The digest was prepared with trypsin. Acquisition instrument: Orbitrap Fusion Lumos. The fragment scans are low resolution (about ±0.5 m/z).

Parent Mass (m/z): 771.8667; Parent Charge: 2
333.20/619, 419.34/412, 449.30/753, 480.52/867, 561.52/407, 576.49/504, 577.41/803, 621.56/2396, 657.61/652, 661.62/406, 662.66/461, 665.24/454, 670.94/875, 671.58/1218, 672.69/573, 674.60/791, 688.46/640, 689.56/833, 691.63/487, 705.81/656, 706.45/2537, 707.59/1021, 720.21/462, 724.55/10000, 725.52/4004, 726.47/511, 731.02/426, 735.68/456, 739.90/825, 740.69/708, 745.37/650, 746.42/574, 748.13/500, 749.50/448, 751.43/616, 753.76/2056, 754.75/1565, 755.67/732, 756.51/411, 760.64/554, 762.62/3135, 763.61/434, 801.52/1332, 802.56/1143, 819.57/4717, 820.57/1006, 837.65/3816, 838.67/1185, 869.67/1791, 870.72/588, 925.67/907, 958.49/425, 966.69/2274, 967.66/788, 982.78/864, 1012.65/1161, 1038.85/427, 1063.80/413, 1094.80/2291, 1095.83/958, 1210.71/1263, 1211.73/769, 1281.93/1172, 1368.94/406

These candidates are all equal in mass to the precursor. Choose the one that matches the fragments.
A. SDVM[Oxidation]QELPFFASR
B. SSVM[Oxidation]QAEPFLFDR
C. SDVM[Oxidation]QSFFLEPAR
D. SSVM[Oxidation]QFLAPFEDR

Candidate A, SDVM[Oxidation]QELPFFASR. b and y ions matched to peaks: 17 for A, 3 for B, 8 for C and 3 for D.

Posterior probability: 0.99
Annotated peaks: {"480.52": "y4", "724.55": "y6", "837.65": "y7", "419.34": "y7++", "966.69": "y8", "1094.80": "y9", "621.56": "y10++", "670.94": "y11++", "449.30": "b4", "577.41": "b5", "706.45": "b6", "819.57": "b7", "1210.71": "b10", "688.46": "b6-H2O", "801.52": "b7-H2O", "762.62": "precursor-H2O++", "707.59": "b6 M+1", "725.52": "y6 M+1", "838.67": "y7 M+1", "967.66": "y8 M+1", "1095.83": "y9 M+1", "1211.73": "b10 M+1"}